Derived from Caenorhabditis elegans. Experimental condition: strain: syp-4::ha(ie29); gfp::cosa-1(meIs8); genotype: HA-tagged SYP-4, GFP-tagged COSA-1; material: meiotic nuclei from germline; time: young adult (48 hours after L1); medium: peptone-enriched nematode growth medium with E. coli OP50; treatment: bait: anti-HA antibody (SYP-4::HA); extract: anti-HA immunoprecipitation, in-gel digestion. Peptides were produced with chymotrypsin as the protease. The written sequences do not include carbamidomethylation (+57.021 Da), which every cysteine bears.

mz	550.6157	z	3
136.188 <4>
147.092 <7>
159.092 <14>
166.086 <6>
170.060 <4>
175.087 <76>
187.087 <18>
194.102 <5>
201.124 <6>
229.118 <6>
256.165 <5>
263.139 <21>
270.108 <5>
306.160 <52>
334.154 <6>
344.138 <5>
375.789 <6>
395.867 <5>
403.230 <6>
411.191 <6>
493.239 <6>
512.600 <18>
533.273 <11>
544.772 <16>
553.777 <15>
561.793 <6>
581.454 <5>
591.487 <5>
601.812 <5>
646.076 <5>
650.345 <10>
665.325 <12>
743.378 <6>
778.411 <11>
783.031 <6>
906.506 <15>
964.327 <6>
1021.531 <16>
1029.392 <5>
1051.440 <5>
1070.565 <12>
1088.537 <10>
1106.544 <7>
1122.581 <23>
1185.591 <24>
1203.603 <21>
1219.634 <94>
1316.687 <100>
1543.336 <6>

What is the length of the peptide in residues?
13 residues.

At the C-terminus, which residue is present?
Leucine or isoleucine, i.e. L/I.

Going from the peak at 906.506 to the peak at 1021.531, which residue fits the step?
For a gap of 115.025, the match is aspartate (D), with residue mass 115.027.

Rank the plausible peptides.
FWPPTDKIRFDDL
ID confidence: confident

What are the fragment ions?
mz,ion
665.325,y5+
778.411,y6+
906.506,y7+
1021.531,y8+
1122.581,y9+
561.793,y9++
1219.634,y10+
1316.687,y11+
334.154,b2+
229.118,y2-H2O+
601.812,y10-NH3++
743.378,y12-NH3++
306.160,a2+
411.191,int. PPTD
159.092,immonium W

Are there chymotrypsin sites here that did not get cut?
2: after F1 and F10.

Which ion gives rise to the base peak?
The annotation at m/z 1316.687 is y11+, which stands for the last 11 residues (PPTDKIRFDDL), charge 1+.

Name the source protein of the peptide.
LDL receptor repeat-containing protein egg-1 (egg-1, Q09967), residues 95 to 107.

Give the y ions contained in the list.
y5, y6, y7, y8, y9, y10 and y11.